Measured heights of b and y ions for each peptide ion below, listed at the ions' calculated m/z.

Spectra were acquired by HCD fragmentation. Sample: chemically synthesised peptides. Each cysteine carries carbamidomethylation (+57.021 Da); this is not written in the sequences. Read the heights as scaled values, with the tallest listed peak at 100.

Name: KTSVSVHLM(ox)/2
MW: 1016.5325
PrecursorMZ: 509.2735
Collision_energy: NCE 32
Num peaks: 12
166.053 25 y1
230.150 13 b2
279.137 33 y2
370.208 32 b7²⁺
416.196 58 y3
426.751 15 b8²⁺
515.265 17 y4
602.297 32 y5
701.365 17 y6
739.410 23 b7
788.397 85 y7
889.445 100 y8

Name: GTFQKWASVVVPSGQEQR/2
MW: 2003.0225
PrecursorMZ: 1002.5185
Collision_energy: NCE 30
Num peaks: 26
159.076 1 b2
175.119 5 y1
303.178 9 y2
306.145 3 b3
432.220 2 y3
434.203 13 b4
562.298 6 b5
617.300 3 y5
704.332 4 y6
748.378 23 b6
785.920 12 y14²⁺
801.385 100 y7
819.415 18 b7
849.950 2 y15²⁺
900.453 36 y8
906.447 6 b8
923.484 2 y16²⁺
999.522 43 y9
1005.515 12 b9
1098.590 19 y10
1104.584 11 b10
1185.622 48 y11
1203.652 13 b11
1256.659 52 y12
1442.739 52 y13
1570.834 6 y14

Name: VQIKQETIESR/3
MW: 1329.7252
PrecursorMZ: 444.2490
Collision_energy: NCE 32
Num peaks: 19
175.119 18 y1
228.134 54 b2
252.642 3 y4²⁺
262.151 82 y2
303.166 1 y5²⁺
341.218 7 b3
363.711 1 b6²⁺
391.194 87 y3
469.313 1 b4
495.764 51 y8²⁺
504.278 61 y4
552.306 15 y9²⁺
597.372 5 b5
605.325 56 y5
616.336 5 y10²⁺
726.414 4 b6
734.368 57 y6
862.427 100 y7
990.521 23 y8

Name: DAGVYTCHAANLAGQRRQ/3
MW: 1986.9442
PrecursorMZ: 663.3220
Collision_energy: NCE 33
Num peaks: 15
147.076 22 y1
187.071 26 b2
244.093 74 b3
303.178 2 y2
343.161 17 b4
506.225 2 b5
507.284 6 y9²⁺
542.802 17 y10²⁺
611.332 26 y11²⁺
691.347 29 y12²⁺
741.871 58 y13²⁺
823.402 100 y14²⁺
872.937 7 y15²⁺
901.447 18 y16²⁺
921.445 1 b17²⁺